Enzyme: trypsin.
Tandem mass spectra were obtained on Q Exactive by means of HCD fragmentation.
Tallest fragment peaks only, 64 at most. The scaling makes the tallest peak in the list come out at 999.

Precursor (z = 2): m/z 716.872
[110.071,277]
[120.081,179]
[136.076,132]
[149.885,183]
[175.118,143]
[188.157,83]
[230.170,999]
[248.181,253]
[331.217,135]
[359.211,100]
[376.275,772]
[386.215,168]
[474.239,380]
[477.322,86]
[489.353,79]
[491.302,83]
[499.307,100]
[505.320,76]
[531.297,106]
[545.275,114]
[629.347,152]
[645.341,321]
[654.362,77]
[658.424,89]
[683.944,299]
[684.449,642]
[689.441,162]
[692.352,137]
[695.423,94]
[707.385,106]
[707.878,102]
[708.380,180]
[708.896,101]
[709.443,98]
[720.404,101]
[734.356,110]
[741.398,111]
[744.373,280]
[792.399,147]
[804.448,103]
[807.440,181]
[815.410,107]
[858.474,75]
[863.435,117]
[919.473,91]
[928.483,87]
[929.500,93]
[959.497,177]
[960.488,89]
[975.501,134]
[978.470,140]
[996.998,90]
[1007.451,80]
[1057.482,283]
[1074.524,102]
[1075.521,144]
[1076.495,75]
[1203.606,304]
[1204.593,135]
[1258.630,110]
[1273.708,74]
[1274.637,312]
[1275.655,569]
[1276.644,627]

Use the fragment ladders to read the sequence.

The precursor's neutral mass is 1431.729 Da, given m/z 716.872 and charge 2+.

y ions in order from the C-terminus, measured from water plus a proton (19.018):
y1 376.275: +357.257 = K(+229.16)
y2 491.302: +115.027 = D
y3 654.362: +163.060 = Y
y4 741.398: +87.036 = S
y6 959.497: +218.099 = possibly A + F
y7 1074.524: +115.027 = a gap consistent with D
Subtract the last y ion from the whole peptide (MH+): 358.21 = E with the terminal +229.16

Series: b; read from: N-terminus; start: a proton (1.007):
b1 359.211: +358.204 = E with the terminal +229.16
b2 474.239: +115.028 = a gap consistent with D
b3 545.275: +71.036 = A
b4 692.352: +147.077 = F

Sequence with mass gaps: (+229.16)-E{115.028}AFSYDK(+229.16).

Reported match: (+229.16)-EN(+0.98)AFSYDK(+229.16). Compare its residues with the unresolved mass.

Gap 115.028 -> N(+0.98) (115.027)
Total: 1431.729 Da calculated, 1431.729 Da from the precursor.

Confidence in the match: 99%
Fragment matches: 376.275 -> y1, 491.302 -> y2, 654.362 -> y3, 741.398 -> y4, 959.497 -> y6, 1074.524 -> y7, 359.211 -> b1, 474.239 -> b2, 545.275 -> b3, 692.352 -> b4, 331.217 -> a1, 120.081 -> immonium F, 136.076 -> immonium Y, 230.170 -> whole tag